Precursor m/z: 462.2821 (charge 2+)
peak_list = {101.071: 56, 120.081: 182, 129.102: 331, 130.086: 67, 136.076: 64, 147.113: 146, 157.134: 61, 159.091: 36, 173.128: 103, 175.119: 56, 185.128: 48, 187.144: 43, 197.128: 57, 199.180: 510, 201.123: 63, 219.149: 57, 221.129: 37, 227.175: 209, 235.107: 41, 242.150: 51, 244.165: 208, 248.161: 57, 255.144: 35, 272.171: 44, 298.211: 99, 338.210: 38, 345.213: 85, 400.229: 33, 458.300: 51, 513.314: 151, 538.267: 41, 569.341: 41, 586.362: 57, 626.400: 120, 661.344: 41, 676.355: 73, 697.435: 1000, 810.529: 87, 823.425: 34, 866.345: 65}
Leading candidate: (-17.03)-QLLQITPK
How sure: 0.99
Mods: cyclisation to pyroglutamate on the N-terminus
Monoisotopic mass: 922.5488 Da
Error: +1.0 ppm
Intensity explained: 24%
Backbone bonds with an ion: 5 of 7
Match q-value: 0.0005
Stretches of unproven order: Q1-L3
Fragment matches: 129.102 y1-H2O, 244.165 y2, 147.113 y1, 345.213 y3, 130.086 y1-NH3, 197.128 a2, 586.362 y5, 101.071 Q immonium, 458.300 y4, 338.210 b3
Further peaks fit a co-eluting peptide: IIAILQPR (2+, m/z 462.31): 175.119 y1, 227.175 b2, 272.171 y2, 298.211 b3, 400.229 y3, 513.314 y4, 626.400 y5, 697.435 y6

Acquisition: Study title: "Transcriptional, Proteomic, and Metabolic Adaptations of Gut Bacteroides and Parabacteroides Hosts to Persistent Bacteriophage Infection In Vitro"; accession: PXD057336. Proteins were subjected to digestion with trypsin. Measured on Orbitrap Exploris 480 (HCD).